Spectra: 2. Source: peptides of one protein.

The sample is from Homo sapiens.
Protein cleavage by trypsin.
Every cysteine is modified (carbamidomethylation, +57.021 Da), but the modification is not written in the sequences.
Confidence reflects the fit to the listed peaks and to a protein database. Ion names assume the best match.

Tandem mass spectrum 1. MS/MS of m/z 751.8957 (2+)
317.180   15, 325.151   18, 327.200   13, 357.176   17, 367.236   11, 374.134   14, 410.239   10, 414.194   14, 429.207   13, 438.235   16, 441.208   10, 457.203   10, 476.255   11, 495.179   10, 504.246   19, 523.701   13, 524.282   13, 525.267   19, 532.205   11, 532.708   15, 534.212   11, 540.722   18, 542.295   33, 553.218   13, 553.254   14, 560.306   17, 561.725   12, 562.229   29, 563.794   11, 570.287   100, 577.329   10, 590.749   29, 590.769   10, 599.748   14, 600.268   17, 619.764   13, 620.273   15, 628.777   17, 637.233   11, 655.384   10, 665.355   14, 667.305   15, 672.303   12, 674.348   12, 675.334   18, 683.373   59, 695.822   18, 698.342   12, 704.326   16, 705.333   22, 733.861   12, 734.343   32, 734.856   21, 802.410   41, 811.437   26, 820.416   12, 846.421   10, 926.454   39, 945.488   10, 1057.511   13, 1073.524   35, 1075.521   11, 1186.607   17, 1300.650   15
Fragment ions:
mz,ion
317.180,y3
327.200,internal GGVI
357.176,b3
414.194,b4
504.246,internal IQDF
542.295,a6
553.254,b6-NH3
560.306,y5-NH3
570.287,b6
577.329,y5
665.355,b7-H2O
674.348,y6-H2O
675.334,y6-NH3
683.373,b7
802.410,y7-H2O
811.437,b8
820.416,y7
926.454,b9
1073.524,b10
1186.607,b11
1300.650,b12
Interpretation: LDQGGVIQDFINAL, probability 99%

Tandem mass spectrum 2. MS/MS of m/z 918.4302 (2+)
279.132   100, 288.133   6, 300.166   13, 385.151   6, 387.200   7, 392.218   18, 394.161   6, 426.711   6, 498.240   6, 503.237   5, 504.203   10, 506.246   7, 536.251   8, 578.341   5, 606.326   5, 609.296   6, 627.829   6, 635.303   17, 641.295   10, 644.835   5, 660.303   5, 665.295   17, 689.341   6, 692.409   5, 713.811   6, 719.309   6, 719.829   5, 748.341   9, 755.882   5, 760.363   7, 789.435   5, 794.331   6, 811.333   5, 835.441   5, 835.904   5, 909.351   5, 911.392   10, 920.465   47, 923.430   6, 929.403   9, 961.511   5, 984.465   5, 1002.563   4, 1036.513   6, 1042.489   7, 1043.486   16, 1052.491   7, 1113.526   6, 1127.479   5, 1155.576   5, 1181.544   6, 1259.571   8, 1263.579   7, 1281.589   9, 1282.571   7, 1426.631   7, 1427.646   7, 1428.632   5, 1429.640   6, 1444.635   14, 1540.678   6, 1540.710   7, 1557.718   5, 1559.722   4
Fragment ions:
mz,ion
279.132,y2
300.166,b2
387.200,b3
392.218,y3
394.161,internal ETY
498.240,b4-H2O
536.251,internal PFYQ
760.363,b6
923.430,b7
1263.579,b10-H2O
1281.589,b10
1426.631,b11-H2O
1427.646,b11-H2O M+1
1444.635,b11
1540.710,b12-NH3
1557.718,b12
Interpretation: IWSEPFYQETYLPY, probability 99%

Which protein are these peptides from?
DNA-dependent protein kinase catalytic subunit (PRKDC, P78527).